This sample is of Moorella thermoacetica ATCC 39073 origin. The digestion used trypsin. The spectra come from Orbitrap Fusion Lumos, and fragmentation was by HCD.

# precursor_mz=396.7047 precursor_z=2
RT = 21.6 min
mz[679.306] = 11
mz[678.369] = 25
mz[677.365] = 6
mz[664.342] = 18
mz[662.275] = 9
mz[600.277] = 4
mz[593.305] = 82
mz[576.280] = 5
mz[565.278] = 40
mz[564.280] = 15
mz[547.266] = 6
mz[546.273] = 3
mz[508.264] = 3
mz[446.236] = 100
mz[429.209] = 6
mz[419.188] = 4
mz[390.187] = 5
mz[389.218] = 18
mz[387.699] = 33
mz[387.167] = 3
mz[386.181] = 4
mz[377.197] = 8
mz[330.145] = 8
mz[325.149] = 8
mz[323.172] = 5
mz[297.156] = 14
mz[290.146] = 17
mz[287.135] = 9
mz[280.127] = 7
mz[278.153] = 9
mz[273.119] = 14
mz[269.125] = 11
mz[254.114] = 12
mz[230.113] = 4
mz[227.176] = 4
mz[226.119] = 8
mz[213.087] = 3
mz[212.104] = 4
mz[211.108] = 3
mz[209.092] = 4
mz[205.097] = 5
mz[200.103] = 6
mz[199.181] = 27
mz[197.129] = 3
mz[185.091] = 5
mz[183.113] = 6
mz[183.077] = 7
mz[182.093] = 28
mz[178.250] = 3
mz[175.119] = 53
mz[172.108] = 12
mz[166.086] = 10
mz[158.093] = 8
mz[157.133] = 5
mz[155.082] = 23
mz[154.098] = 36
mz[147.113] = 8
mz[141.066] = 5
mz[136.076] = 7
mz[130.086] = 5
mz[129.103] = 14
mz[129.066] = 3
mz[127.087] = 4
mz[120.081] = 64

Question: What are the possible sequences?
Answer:
- QAFGVDR (near certain, 99%)

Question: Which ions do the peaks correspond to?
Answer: 446.236 y4; 593.305 y5; 120.081 immonium F; 175.119 y1; 387.699 prec-H2O++; 182.093 b2-H2O; 664.342 y6; 389.218 y3; 290.146 y2; 273.119 y2-NH3; 297.156 y5++; 172.108 a2; 330.145 b3-NH3; 158.093 y1-NH3; 183.077 b2-NH3; 200.103 b2; 429.209 y4-NH3; 205.097 int FG; 576.280 y5-NH3; 386.181 b4-H2O; 600.277 b6-H2O; 387.167 b4-NH3

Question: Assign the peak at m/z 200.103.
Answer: The ion at m/z 200.103 is b2, corresponding to the first 2 residues (QA), charge 1+.